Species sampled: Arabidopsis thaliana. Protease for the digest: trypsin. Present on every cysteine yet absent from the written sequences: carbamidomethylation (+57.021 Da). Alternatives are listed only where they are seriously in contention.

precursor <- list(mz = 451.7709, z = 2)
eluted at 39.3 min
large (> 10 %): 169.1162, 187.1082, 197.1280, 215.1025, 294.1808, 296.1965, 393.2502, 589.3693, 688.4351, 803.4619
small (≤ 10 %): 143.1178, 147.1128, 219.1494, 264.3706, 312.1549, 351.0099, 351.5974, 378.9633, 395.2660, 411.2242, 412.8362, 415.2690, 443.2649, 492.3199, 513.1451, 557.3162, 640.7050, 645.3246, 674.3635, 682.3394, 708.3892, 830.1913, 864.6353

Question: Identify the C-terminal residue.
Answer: Lysine, K.

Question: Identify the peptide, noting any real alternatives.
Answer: VDVPVVFK
Confidence: 0.99

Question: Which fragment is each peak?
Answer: y1 147.1128; y2 294.1808; y3 393.2502; y4 492.3199; y5 589.3693; y6 688.4351; y7 803.4619; b2 215.1025; b4 411.2242; a2 187.1082; int(VP) 197.1280; int(VPV) 296.1965; int(DVP) 312.1549; int(VPVV) 395.2660; int(PVVF) 443.2649

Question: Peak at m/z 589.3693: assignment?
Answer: m/z 589.3693: y5, the last 5 residues (PVVFK), charge 1+.

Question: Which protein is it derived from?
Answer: Ribosomal protein L25/Gln-tRNA synthetase, anti-codon-binding domain-containing protein (MUD21.12, Q9FKZ4), residues 156 to 163; number of other genes with the same peptide: 1.

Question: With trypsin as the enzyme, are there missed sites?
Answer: The peptide contains none.

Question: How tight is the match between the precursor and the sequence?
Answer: Since the calculated m/z is 451.7709, the error works out to -0.1 ppm.